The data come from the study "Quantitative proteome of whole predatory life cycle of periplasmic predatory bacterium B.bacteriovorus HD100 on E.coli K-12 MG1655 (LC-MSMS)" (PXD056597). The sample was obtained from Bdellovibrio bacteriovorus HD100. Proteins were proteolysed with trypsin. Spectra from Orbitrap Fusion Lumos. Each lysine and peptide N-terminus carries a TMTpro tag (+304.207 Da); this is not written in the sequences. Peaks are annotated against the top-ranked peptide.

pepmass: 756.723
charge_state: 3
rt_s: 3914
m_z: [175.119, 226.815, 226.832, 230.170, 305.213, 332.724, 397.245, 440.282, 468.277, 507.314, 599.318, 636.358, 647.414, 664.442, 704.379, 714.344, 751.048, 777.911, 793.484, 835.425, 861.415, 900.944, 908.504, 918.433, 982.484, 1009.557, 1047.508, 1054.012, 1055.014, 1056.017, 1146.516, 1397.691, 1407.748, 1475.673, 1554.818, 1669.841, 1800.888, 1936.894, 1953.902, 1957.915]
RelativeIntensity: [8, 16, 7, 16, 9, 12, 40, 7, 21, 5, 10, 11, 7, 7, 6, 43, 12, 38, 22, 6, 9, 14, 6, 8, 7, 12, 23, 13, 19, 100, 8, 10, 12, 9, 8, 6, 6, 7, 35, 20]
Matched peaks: 175.119 is y_1+; 664.442 is y_3+; 332.724 is y_3++; 793.484 is y_4+; 397.245 is y_4++; 908.504 is y_5+; 1009.557 is y_6+; 1407.748 is y_10+; 704.379 is y_10++; 1554.818 is y_11+; 777.911 is y_11++; 1669.841 is y_12+; 835.425 is y_12++; 1800.888 is y_13+; 900.944 is y_13++; 468.277 is b_1+; 599.318 is b_2+; 714.344 is b_3+; 861.415 is b_4+; 918.433 is b_5+; 1146.516 is b_7+; 1475.673 is b_10+; 647.414 is y_3-NH3+; 440.282 is a_1+; 751.048 is parent-NH3+++; 305.213 is intact tag
Candidate: YMDFGNNLTDEGKR - 0.99
Theoretical neutral mass: 2267.1502 Da
Bond coverage: 11 of 13
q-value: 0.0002
Taxon: Bdellovibrio bacteriovorus
Measured neutral mass: 2267.147 Da
Order taken from the database: G12-K13